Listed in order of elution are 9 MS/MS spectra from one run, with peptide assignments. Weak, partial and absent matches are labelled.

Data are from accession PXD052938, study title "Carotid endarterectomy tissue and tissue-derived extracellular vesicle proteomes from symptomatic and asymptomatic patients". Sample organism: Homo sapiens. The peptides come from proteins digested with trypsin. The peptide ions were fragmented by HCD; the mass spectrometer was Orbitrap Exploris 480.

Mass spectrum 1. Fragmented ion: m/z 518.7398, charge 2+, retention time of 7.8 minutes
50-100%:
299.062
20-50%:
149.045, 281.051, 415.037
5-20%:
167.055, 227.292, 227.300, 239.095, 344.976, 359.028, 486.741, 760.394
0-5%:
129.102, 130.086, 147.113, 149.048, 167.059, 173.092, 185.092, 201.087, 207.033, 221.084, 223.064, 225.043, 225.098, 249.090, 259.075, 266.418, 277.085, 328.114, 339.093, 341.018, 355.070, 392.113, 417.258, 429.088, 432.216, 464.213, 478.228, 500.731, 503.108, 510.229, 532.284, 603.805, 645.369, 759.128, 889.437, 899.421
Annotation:
- y1, 147.113
- y3, 417.258
- y4, 532.284
- y5, 645.369
- y6, 760.394
- y7, 889.437
- b2, 277.085
- b3, 392.113
- y1-H2O, 129.102
- y1-NH3, 130.086
- b2-H2O, 259.075
- b3-CH4SO, 328.114
- a2, 249.090
- p-CH4SO²⁺, 486.741
- p-NH3²⁺, 510.229
Suggested sequence: M[Oxidation]EDLDRNK
How sure: fairly high, 90%
Other candidates: none
PTMs: oxidation on M1; Precursor mass error: -0.4 ppm; Neutral mass: 1035.465 Da; Peptide ends: one end was not made by the enzyme

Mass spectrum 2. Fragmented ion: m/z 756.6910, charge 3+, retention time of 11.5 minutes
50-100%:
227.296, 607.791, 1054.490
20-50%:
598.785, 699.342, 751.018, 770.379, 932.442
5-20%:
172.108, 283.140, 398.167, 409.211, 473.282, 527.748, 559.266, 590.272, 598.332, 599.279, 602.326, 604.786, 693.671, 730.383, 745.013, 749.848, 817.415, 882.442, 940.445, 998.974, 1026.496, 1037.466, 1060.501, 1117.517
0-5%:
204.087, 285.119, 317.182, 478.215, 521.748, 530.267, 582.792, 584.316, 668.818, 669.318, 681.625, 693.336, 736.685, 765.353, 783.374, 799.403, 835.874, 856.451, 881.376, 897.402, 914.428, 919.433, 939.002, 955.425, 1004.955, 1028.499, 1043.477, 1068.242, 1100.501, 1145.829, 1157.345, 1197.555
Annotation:
- y3, 317.182
- y4, 473.282
- y5, 602.326
- y6, 730.383
- y7, 817.415
- y7²⁺, 409.211
- y8, 932.442
- y9, 1060.501
- y10, 1117.517
- y10²⁺, 559.266
- y11²⁺, 607.791
- y14²⁺, 749.848
- y16²⁺, 835.874
- y19²⁺, 998.974
- y20³⁺, 699.342
- b6, 598.332
- b8, 770.379
- b10, 940.445
- b11, 1054.490
- b11²⁺, 527.748
- b13²⁺, 604.786
- b14²⁺, 668.818
- b20²⁺, 1004.955
- y5-H2O, 584.316
- y7-H2O, 799.403
- y8-H2O, 914.428
- y9-NH3, 1043.477
- y9-H2O²⁺, 521.748
- y10-NH3, 1100.501
- y11-NH3, 1197.555
- y11-H2O²⁺, 598.785
- y11-NH3²⁺, 599.279
- b11-NH3, 1037.466
- a11, 1026.496
- p-NH3³⁺, 751.018
- internal PGQ, 283.140
- internal P[Oxidation]GN, 285.119
- internal PGQD, 398.167
- b14²⁺ M+1, 669.318
Suggested sequence: GDVGIRGDP[Oxidation]GNPGQDSQERGP[Oxidation]K
How sure: medium, 75%
Other candidates: none
Neutral mass: 2267.051 Da

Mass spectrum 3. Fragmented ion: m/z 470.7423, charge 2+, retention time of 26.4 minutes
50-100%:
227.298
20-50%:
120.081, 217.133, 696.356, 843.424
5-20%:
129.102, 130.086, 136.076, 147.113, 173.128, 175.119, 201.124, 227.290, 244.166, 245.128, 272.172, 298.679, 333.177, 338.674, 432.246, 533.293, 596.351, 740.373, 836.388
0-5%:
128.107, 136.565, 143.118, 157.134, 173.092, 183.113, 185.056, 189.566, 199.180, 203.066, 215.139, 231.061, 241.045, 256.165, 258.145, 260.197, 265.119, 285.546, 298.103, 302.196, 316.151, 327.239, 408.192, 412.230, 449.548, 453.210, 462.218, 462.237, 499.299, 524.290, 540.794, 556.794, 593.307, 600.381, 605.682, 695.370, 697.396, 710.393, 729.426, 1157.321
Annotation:
- y1, 147.113
- y3, 333.177
- y4, 432.246
- y5, 533.293
- y6, 696.356
- y7, 843.424
- b2, 245.128
- b3, 408.192
- y1-H2O, 129.102
- y1-NH3, 130.086
- y2-H2O, 258.145
- y3-NH3, 316.151
- a2, 217.133
- internal TV-CO, 173.128
- internal TV-H2O, 183.113
- internal TV, 201.124
- internal YT, 265.119
- Imm-F, 120.081
- Imm-Y, 136.076
Suggested sequence: PFYTVGEK
How sure: high, 99%
Other candidates: none
PTMs: none; Precursor mass error: -0.1 ppm; Neutral mass: 939.470 Da

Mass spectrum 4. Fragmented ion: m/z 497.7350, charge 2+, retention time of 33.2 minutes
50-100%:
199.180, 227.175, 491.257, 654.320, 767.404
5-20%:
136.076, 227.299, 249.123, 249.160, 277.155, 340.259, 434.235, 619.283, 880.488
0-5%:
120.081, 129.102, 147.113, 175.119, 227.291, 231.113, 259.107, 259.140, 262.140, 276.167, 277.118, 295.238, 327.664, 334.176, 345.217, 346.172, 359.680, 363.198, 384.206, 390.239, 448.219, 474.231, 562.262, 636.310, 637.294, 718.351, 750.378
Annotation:
- y1, 147.113
- y2, 262.140
- y3, 448.219
- y4, 562.262
- y5, 619.283
- y6, 718.351
- y6²⁺, 359.680
- b2, 277.118
- y1-H2O, 129.102
- b2-H2O, 259.107
- a2, 249.123
- Imm-F, 120.081
Suggested sequence: EFVGNWN[Deamidated]K
How sure: fairly high, 90%
Other candidates: none
PTMs: deamidation on N7; Precursor mass error: -0.1 ppm; Neutral mass: 993.455 Da

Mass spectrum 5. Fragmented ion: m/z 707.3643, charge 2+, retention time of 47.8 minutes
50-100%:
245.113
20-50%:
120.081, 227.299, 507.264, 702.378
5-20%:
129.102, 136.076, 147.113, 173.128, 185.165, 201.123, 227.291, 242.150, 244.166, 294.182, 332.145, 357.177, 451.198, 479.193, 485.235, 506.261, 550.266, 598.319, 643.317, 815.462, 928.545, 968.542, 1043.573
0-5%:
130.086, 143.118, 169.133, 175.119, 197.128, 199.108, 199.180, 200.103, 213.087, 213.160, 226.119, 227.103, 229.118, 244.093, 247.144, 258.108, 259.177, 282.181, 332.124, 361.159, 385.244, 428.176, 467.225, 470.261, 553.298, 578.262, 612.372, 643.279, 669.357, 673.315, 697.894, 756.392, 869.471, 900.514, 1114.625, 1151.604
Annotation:
- y2, 245.113
- y3, 332.145
- y7, 673.315
- b2, 213.160
- b6, 612.372
- b8, 869.471
- b9, 968.542
- y2-H2O, 227.103
- y5-H2O, 428.176
- b3-H2O, 282.181
- b12-H2O, 1151.604
- a2, 185.165
- internal EQV, 357.177
- internal LSLA, 385.244
- internal QEQV, 485.235
Suggested sequence: VLSLAQEQVGGSPE
How sure: high, 99%
Other candidates: none
PTMs: none; Precursor mass error: -0.5 ppm; Neutral mass: 1412.714 Da; Peptide ends: one end was not made by the enzyme

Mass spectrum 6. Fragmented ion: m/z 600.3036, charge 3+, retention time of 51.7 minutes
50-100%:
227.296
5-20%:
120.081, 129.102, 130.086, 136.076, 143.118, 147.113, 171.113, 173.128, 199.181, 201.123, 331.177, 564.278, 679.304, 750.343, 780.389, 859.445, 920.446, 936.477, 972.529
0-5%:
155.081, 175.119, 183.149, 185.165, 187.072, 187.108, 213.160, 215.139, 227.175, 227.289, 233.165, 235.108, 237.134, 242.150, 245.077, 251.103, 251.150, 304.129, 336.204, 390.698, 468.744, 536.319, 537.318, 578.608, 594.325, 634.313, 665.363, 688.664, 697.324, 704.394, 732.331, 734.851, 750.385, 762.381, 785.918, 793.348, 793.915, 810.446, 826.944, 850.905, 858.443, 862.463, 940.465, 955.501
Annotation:
- y1, 147.113
- y4, 564.278
- y5, 679.304
- y6, 750.343
- y8, 920.446
- b2, 237.134
- b3, 336.204
- b5, 536.319
- b6, 665.363
- b7, 780.389
- b7²⁺, 390.698
- b9, 936.477
- b9²⁺, 468.744
- y1-H2O, 129.102
- y1-NH3, 130.086
- y2-H2O, 331.177
- y6-H2O, 732.331
- b7-H2O, 762.381
- internal GLA, 242.150
Suggested sequence: HVVSLEDVGLADSQW[Oxidation]K
How sure: medium, 75%
Other candidates: none
Neutral mass: 1797.889 Da

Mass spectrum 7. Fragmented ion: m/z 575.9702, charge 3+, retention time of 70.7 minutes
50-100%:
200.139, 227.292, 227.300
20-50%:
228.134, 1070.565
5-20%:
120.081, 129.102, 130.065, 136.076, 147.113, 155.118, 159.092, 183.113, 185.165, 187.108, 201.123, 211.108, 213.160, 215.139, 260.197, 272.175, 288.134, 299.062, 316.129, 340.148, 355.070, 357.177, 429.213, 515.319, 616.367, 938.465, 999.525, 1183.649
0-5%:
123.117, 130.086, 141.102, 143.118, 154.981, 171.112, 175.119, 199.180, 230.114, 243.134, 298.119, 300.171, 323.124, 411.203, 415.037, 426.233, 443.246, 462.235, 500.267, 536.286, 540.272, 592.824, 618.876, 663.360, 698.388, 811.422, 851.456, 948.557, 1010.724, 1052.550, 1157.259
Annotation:
- y1, 147.113
- y2, 260.197
- y5, 515.319
- y6, 616.367
- y8²⁺, 443.246
- y10, 999.525
- y10²⁺, 500.267
- y11, 1070.565
- y12, 1183.649
- b2, 228.134
- b3, 357.177
- y1-H2O, 129.102
- y1-NH3, 130.086
- y4-NH3²⁺, 201.123
- y6-NH3²⁺, 300.171
- y11-H2O, 1052.550
- b2-NH3, 211.108
- b3-NH3, 340.148
- a2, 200.139
- internal LEW-H2O, 411.203
- internal LEW, 429.213
- Imm-W, 159.092
Suggested sequence: NLEWIAGGT[Dehydrated]WTPSALK
How sure: fairly high, 85%
Other candidates: none
PTMs: dehydration on T9; Precursor mass error: +0.1 ppm; Neutral mass: 1724.889 Da

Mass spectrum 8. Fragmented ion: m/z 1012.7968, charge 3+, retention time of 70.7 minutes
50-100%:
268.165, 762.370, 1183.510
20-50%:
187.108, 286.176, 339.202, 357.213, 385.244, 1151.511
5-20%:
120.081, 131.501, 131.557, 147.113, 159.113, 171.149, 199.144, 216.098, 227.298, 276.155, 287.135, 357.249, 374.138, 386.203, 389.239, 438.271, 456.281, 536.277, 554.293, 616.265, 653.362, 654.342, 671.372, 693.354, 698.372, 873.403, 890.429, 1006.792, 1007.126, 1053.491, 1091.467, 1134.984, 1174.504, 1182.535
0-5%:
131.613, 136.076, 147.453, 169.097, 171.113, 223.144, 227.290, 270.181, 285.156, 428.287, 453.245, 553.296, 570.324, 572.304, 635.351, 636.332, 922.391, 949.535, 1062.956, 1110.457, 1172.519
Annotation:
- y1, 147.113
- y2, 276.155
- y3, 389.239
- y4, 536.277
- y6, 762.370
- y7, 890.429
- y8, 1053.491
- y9, 1182.535
- y17²⁺, 1062.956
- y18²⁺, 1091.467
- y19²⁺, 1134.984
- y20²⁺, 1183.510
- b2, 187.108
- b3, 286.176
- b4, 385.244
- b5, 456.281
- b6, 570.324
- b7, 671.372
- y6-CH4SO, 698.372
- y7-NH3, 873.403
- y20-CH4SO²⁺, 1151.511
- y20-H2O²⁺, 1174.504
- b2-H2O, 169.097
- b3-H2O, 268.165
- b5-H2O, 438.271
- b6-NH3, 553.296
- b7-H2O, 653.362
- b7-NH3, 654.342
- a2, 159.113
- a4, 357.249
- a5, 428.287
- p-H2O³⁺, 1006.792
- p-NH3³⁺, 1007.126
- internal VA, 171.113
- internal VV-CO, 171.149
- internal VV, 199.144
- internal NT, 216.098
- internal VVA, 270.181
- internal VAN, 285.156
- internal ANT, 287.135
- internal SVVA, 357.213
- internal PEM[Oxidation], 374.138
- internal VANT, 386.203
- internal PEM[Oxidation]LE, 616.265
- Imm-F, 120.081
- Imm-Y, 136.076
Suggested sequence: VSVVANTPSGPVEAFDFDEYQPEM[Oxidation]LEK with a sodium ion in place of a proton (+21.982 Da); the site is not settled
How sure: fairly high, 90%
Other candidates: none
Neutral mass: 3035.369 Da

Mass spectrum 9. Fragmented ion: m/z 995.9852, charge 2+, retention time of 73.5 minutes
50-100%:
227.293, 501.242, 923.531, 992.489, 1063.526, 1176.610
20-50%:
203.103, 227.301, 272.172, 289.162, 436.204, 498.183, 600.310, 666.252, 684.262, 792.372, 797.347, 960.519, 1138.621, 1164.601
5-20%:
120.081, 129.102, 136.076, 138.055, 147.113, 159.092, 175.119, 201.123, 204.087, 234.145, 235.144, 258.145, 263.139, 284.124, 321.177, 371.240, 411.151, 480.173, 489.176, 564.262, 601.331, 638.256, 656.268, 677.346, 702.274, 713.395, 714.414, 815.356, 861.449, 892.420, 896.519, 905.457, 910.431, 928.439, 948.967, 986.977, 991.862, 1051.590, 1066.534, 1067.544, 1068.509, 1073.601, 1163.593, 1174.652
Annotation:
- y1, 147.113
- y2, 234.145
- y3, 321.177
- y4, 436.204
- y5, 564.262
- y6, 677.346
- y7, 792.372
- y8, 905.457
- y9, 992.489
- y10, 1063.526
- y11, 1176.610
- b6, 702.274
- b7, 815.356
- b8, 928.439
- y1-H2O, 129.102
- b4-H2O, 411.151
- b5-H2O, 498.183
- b6-H2O, 684.262
- b7-H2O, 797.347
- b8-H2O, 910.431
- b10-H2O, 1068.509
- p-H2O²⁺, 986.977
- Imm-W, 159.092
Suggested sequence: EPSDSWLIASLDLQN[Deamidated]SSK
How sure: high, 98%
Other candidates: none
PTMs: deamidation on N15; Precursor mass error: +1.4 ppm; Neutral mass: 1989.956 Da